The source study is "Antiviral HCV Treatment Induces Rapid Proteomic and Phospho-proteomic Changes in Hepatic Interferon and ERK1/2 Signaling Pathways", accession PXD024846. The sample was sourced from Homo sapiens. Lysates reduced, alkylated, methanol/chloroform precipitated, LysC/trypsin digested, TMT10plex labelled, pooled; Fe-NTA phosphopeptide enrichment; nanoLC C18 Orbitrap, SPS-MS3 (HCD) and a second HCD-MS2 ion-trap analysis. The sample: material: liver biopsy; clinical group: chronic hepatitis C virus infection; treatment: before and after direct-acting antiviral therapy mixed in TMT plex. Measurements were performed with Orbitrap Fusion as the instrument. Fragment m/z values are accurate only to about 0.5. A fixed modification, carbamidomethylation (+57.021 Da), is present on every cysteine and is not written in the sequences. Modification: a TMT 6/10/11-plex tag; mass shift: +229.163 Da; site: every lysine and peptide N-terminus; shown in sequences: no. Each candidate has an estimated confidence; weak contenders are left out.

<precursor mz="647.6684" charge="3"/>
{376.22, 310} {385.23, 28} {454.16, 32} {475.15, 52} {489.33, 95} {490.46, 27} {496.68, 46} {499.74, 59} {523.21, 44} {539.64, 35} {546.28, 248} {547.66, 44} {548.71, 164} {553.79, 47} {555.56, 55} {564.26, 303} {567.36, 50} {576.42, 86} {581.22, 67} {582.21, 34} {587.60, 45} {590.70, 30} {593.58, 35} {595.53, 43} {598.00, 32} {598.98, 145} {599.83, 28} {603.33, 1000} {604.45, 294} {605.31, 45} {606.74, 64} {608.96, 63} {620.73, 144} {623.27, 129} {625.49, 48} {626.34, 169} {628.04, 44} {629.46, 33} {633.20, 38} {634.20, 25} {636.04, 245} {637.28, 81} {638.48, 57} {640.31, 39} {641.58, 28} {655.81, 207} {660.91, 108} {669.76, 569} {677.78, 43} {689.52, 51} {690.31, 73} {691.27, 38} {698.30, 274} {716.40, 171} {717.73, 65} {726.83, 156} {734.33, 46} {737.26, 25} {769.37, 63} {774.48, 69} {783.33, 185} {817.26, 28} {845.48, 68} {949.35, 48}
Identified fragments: 376.22 is y1 +K; 489.33 is y2 +L; 546.28 is y3 +G; 603.33 is y4 +G; 716.40 is y5 +I; 845.48 is y6 +E; 496.68 is y7++ +M[Oxidation]; 553.79 is y8++ +N; 454.16 is b2 +SH; 949.35 is b6; 475.15 is b6++; 548.71 is b7++ +M[Oxidation]; 669.76 is b9++ +EI; 698.30 is b10++ +G; 726.83 is b11++ +G; 783.33 is b12++ +L; 523.21 is b3-H3PO4; 737.26 is b5-H3PO4; 499.74 is b7-H3PO4++; 564.26 is b8-H3PO4++; 620.73 is b9-H3PO4++; 677.78 is b11-H3PO4++; 660.91 is y10++ or b9-H2O++; 490.46 is y2 isotope
Plausible peptides:
#1 SHS[Phospho]ITNM[Oxidation]EIGGLK | 60%
#2 S[Phospho]HSITNM[Oxidation]EIGGLK | 25%
#3 SHSIT[Phospho]NM[Oxidation]EIGGLK | 10%
Neutral mass: 1939.983 Da